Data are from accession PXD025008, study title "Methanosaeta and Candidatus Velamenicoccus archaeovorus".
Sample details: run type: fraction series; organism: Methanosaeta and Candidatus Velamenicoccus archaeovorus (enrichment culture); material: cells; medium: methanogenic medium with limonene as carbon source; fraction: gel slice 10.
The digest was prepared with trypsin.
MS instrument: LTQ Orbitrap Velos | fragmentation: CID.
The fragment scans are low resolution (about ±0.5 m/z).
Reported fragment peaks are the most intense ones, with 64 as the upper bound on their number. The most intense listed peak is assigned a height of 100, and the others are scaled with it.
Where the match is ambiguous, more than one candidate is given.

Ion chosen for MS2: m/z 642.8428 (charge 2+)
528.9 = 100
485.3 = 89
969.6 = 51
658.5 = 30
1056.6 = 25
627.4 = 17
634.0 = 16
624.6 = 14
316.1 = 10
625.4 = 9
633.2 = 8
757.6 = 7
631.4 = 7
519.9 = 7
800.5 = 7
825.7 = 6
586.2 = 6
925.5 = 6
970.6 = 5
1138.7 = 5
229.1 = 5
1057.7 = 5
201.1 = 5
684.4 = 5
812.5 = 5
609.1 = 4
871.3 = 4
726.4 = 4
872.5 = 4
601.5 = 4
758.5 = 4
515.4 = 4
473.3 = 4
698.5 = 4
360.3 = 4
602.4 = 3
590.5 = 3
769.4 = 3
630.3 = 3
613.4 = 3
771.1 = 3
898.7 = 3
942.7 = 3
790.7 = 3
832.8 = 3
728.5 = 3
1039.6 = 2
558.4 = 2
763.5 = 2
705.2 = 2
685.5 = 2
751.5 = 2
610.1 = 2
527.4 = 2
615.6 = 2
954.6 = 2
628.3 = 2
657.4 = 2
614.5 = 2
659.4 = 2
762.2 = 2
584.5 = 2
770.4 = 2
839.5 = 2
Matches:
1) DISPDVGQINVK (99%)
Modifications: none
Formula: C55H93N15O20
Monoisotopic mass: 1283.6721 Da
Intensity explained: 72%
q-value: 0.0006
Measured neutral mass: 1283.671 Da
Order not fixed by the main ion series: D1-I2, P4-D5, N10-V11
Fragment ions: y3 at 360.3 | y4 at 473.3 | y5 at 601.5 | y6 at 658.5 | y7 at 757.6 | y9 at 969.6 | y9++ at 485.3 | y10 at 1056.6 | y10++ at 528.9 | b3 at 316.1 | b6 at 627.4 | b7 at 684.4 | b8 at 812.5 | b9 at 925.5 | b11 at 1138.7 | y5-NH3 at 584.5 | a2 at 201.1 | parent-H2O++ at 634.0 | b6 iso1 at 628.3 | y6 iso1 at 659.4 | b7 iso1 at 685.5 | y7 iso1 at 758.5 | y9 iso1 at 970.6 | y10 iso1 at 1057.7